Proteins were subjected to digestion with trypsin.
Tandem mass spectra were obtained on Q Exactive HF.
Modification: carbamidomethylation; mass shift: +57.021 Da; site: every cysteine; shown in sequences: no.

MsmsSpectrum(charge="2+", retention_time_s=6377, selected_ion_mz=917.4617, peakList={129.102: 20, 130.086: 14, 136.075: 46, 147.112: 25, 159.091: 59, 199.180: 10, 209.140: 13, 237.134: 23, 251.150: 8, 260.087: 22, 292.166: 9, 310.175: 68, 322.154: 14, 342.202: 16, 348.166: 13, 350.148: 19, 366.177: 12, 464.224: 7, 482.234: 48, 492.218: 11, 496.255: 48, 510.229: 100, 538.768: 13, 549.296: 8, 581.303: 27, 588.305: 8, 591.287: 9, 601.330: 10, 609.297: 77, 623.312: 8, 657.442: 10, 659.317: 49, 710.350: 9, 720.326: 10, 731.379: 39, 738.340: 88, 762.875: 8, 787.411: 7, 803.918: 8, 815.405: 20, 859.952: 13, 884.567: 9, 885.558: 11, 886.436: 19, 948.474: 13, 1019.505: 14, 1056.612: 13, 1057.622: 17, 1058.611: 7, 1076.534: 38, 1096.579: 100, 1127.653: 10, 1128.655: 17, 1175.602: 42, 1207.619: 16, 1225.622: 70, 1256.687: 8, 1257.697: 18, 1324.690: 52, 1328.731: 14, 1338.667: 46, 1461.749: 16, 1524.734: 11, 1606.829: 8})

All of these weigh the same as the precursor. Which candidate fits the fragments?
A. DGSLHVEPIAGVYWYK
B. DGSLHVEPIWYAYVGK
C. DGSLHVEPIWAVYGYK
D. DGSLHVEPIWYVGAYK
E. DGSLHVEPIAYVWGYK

Candidate A, DGSLHVEPIAGVYWYK. How many b and y ions does each candidate match? 25 for A, 13 for B, 16 for C, 16 for D and 18 for E.

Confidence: firm
Marked peaks: y1 (147.112) | y2 (310.175) | y3 (496.255) | y4 (659.317) | y6 (815.405) | y7 (886.436) | y9 (1096.579) | y10 (1225.622) | y11 (1324.690) | y12 (1461.749) | y12^2+ (731.379) | y15^2+ (859.952) | b3 (260.087) | b5 (510.229) | b6 (609.297) | b7 (738.340) | b9 (948.474) | b10 (1019.505) | b11 (1076.534) | b11^2+ (538.768) | b12 (1175.602) | b12^2+ (588.305) | b13 (1338.667) | b14 (1524.734) | b14^2+ (762.875) | y1-H2O (129.102) | y1-NH3 (130.086) | y2-H2O (292.166) | y10-H2O (1207.619) | b5-H2O (492.218) | b6-H2O (591.287) | b7-H2O (720.326) | a5 (482.234) | a6 (581.303) | a7 (710.350) | int(HV-CO) (209.140) | int(HV) (237.134) | int(LH) (251.150) | int(YW-CO) (322.154) | int(HVE-H2O) (348.166) | int(YW) (350.148) | int(HVE) (366.177) | int(PIAGVY) (601.330) | imm(Y) (136.075) | imm(W) (159.091)